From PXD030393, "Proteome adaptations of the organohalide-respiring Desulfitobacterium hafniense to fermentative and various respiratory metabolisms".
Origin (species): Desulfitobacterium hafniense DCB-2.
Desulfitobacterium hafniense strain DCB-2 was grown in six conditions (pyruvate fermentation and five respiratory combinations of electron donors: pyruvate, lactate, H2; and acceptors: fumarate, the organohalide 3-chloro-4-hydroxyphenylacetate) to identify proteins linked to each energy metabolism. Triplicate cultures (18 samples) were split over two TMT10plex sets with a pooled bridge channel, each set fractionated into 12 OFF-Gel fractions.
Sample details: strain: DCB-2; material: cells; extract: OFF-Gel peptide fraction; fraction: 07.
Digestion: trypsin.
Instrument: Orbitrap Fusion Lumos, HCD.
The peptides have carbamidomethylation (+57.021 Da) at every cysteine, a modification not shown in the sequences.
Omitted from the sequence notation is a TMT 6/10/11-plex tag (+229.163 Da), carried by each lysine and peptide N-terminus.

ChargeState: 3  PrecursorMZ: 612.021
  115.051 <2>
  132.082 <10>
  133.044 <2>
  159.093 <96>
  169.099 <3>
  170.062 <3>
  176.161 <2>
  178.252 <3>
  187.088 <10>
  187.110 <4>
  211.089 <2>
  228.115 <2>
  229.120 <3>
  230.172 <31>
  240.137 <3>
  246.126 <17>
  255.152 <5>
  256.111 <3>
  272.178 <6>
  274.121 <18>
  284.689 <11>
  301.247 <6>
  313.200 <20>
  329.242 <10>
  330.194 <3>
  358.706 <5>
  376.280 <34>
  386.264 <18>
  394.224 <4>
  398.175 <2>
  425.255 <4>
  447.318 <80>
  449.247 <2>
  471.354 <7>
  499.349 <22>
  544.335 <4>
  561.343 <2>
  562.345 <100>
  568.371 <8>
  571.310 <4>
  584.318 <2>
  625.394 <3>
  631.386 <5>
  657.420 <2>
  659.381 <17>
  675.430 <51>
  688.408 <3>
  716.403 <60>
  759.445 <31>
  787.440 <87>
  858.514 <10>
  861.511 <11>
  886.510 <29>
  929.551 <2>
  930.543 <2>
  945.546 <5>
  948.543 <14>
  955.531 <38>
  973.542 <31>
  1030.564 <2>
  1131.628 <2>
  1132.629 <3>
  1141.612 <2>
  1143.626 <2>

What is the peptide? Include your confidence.
1. VGLCGAVSWLDAK (secure, 99%)

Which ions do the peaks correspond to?
y3+ 562.35 | Imm-W 159.09 | b6+ 787.44 | y2+ 447.32 | b5+ 716.40 | y4+ 675.43 | b8-H2O+ 955.53 | y1+ 376.28 | a6+ 759.45 | b8+ 973.54 | whole tag 230.17 | b7+ 886.51 | b3+ 499.35 | b2+ 386.26 | internal-SW 274.12 | internal-SW-CO 246.13 | b4+ 659.38 | y6+ 948.54 | y5+ 861.51 | b1+ 329.24 | a7+ 858.51 | a3+ 471.35 | a1+ 301.25 | a4+ 631.39 | a8+ 945.55 | y3-H2O+ 544.34 | internal-VS 187.11 | internal-VS-H2O 169.10 | a5+ 688.41 | internal-SW-H2O 256.11 | internal-LD 229.12 | Imm-C(cam) 133.04 | y4-H2O+ 657.42 | b9-H2O+ 1141.61

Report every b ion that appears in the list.
b1, b2, b3, b4, b5, b6, b7 and b8.

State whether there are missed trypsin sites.
No, none.